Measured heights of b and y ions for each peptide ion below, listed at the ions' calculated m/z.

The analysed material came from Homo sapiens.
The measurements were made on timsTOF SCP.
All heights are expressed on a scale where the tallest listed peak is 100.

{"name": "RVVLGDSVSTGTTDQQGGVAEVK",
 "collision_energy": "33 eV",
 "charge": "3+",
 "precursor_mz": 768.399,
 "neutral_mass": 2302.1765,
 "mz": [739.360, 457.259, 586.817, 826.478, 602.351, 446.261, 822.913, 1030.516, 758.884, 964.987, 246.181, 1232.612, 787.431, 1131.564, 659.372, 913.510],
 "height": [100, 93, 86, 75, 74, 70, 69, 66, 60, 53, 47, 45, 35, 33, 26, 26],
 "label": ["y15++", "b9++", "b12++", "b8", "y6", "y4", "b16++", "y10", "b15++", "b20++", "y2", "y12", "y8", "y11", "y7", "b9"]}

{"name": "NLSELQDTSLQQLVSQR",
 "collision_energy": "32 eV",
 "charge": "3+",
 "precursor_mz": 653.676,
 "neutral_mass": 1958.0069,
 "mz": [489.278, 730.421, 390.210, 602.362, 557.293, 365.714, 429.743, 315.166, 444.209, 637.839, 303.178, 858.479, 701.868, 529.801, 800.378, 988.458, 685.352, 971.563, 758.410, 1101.542, 1058.595, 228.134, 1159.643, 901.426, 1274.670, 866.447],
 "height": [100, 89, 88, 45, 45, 41, 40, 39, 39, 35, 35, 34, 30, 26, 26, 23, 20, 19, 17, 17, 17, 14, 13, 11, 11, 3],
 "label": ["y4", "y6", "y3", "y5", "b5", "y6++", "y7++", "b3", "b4", "y11++", "y2", "y7", "y12++", "y9++", "b7", "b9", "b6", "y8", "y13++", "b10", "y9", "b2", "y10", "b8", "y11", "y15++"]}

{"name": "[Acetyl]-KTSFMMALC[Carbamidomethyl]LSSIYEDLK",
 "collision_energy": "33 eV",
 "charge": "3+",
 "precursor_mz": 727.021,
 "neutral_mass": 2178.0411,
 "mz": [637.301, 780.414, 954.451, 839.379, 390.711, 613.293, 1004.975, 614.300, 837.401, 954.478, 756.867, 1225.578, 359.193, 1227.593, 838.398, 667.330, 477.743],
 "height": [100, 90, 90, 82, 78, 61, 57, 57, 56, 56, 54, 54, 53, 42, 41, 35, 24],
 "label": ["b5", "y6", "y16++", "b7", "y6++", "b10++", "y17++", "y10++", "y14++", "y8", "b13++", "b10", "b3", "y10", "b14++", "y5", "y8++"]}

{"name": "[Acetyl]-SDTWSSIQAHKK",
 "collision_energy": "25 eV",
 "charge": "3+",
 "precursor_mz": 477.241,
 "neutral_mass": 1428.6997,
 "mz": [449.759, 542.799, 275.208, 412.267, 811.478, 650.836, 593.322, 483.304, 406.243, 611.362, 898.510, 724.446, 346.124],
 "height": [100, 48, 41, 36, 35, 34, 28, 28, 25, 23, 21, 17, 12],
 "label": ["y8++", "y9++", "y2", "y3", "y7", "y11++", "y10++", "y4", "y7++", "y5", "y8", "y6", "b3"]}

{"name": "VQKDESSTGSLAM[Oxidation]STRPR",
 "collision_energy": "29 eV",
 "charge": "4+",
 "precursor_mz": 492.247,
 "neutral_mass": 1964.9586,
 "mz": [417.716, 471.256, 308.680, 596.809, 687.331, 546.285, 869.923, 616.353, 272.172, 517.774],
 "height": [100, 64, 62, 60, 52, 47, 45, 44, 43, 43],
 "label": ["y7++", "b4", "y5++", "y11++", "b6", "y10++", "y16++", "y5", "y2", "y9++"]}

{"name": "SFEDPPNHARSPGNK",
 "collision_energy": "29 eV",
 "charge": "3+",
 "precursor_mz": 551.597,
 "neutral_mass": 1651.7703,
 "mz": [673.283, 709.842, 318.177, 587.807, 539.281, 729.400, 645.321, 364.150],
 "height": [100, 64, 63, 60, 60, 41, 40, 39],
 "label": ["b6", "y13++", "y3", "y11++", "y10++", "y7", "y12++", "b3"]}

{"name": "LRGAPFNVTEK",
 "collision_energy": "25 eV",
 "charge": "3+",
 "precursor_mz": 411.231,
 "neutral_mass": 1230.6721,
 "mz": [398.251, 642.372, 377.203, 248.156, 756.415, 495.304, 327.214, 270.192, 476.271, 590.314, 737.383, 834.436, 276.155],
 "height": [100, 49, 47, 41, 35, 31, 31, 28, 25, 19, 10, 9, 9],
 "label": ["b4", "b6", "y3", "b5++", "b7", "b5", "b3", "b2", "y4", "y5", "y6", "y7", "y2"]}